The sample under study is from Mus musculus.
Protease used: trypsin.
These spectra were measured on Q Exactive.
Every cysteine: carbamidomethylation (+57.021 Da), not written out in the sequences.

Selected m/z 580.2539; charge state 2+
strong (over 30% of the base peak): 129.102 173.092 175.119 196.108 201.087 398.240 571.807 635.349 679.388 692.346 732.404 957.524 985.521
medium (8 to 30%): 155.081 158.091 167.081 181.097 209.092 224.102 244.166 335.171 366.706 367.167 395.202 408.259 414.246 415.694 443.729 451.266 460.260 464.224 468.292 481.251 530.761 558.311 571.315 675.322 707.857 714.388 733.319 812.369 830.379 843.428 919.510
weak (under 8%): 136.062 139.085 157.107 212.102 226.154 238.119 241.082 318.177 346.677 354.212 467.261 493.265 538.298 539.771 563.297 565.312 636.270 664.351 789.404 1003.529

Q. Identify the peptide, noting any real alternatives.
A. AEEPPAS[Phospho]PGPK
How sure: 0.99
Lower-ranked matches: none close

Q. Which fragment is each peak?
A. 244.166 y2, 398.240 y4, 636.270 y6, 367.167 y7++, 830.379 y8, 415.694 y8++, 201.087 b2, 129.102 y1-H2O, 226.154 y2-H2O, 467.261 y5-H3PO4, 538.298 y6-H3PO4, 635.349 y7-H3PO4, 318.177 y7-H3PO4++, 732.404 y8-H3PO4, 812.369 y8-H2O, 366.706 y8-H3PO4++, 173.092 a2

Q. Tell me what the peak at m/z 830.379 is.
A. Peak at m/z 830.379, assigned y8: the last 8 residues (PPASPGPK), charge 1+.

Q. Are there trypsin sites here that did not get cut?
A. No.

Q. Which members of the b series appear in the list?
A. b2.